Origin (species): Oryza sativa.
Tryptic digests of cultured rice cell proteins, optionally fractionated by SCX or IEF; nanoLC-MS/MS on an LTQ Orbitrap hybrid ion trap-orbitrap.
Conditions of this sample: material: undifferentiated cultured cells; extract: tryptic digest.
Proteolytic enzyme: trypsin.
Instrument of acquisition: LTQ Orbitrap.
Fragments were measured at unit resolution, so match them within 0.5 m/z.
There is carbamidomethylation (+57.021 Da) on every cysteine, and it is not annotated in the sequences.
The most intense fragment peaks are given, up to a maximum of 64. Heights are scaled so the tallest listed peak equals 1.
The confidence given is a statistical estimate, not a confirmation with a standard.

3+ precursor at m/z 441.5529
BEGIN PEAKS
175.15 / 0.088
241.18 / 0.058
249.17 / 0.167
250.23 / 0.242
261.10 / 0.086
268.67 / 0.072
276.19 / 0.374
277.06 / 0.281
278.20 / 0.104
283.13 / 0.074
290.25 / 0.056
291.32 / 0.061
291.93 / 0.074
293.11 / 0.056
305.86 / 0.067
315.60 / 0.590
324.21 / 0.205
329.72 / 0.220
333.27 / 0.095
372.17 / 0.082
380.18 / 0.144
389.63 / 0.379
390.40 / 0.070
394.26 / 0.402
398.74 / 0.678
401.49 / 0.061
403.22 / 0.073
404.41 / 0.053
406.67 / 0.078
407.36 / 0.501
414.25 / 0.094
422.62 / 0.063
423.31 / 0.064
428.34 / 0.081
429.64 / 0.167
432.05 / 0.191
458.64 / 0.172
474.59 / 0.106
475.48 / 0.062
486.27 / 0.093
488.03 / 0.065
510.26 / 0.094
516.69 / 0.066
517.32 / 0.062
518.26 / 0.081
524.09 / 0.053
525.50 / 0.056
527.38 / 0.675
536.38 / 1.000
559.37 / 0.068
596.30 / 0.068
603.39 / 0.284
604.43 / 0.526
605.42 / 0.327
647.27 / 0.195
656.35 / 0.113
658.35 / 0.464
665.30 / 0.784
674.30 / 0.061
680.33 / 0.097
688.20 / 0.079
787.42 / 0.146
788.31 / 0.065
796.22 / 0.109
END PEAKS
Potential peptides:
#1 LKDAVMEEMTR (99%)
PTMs: none
Calculated mass: 1321.6370 Da
Precursor mass error: -0.1 ppm
Bonds covered: 7 of 10
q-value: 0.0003
Precursor neutral mass: 1321.637 Da
Order taken from the database: L1-A4
Ions assigned: 536.38 is y4, 665.30 is y5, 398.74 is y6²⁺, 527.38 is b5, 407.36 is y3, 658.35 is b6, 394.26 is b7²⁺, 276.19 is y2, 329.72 is b6²⁺, 324.21 is y5-H2O²⁺, 647.27 is y5-H2O, 458.64 is b8²⁺, 787.42 is b7, 796.22 is y6, 333.27 is y5²⁺, 175.15 is y1, 518.26 is y4-H2O, 428.34 is b4, 268.67 is y4²⁺, 788.31 is b7 13C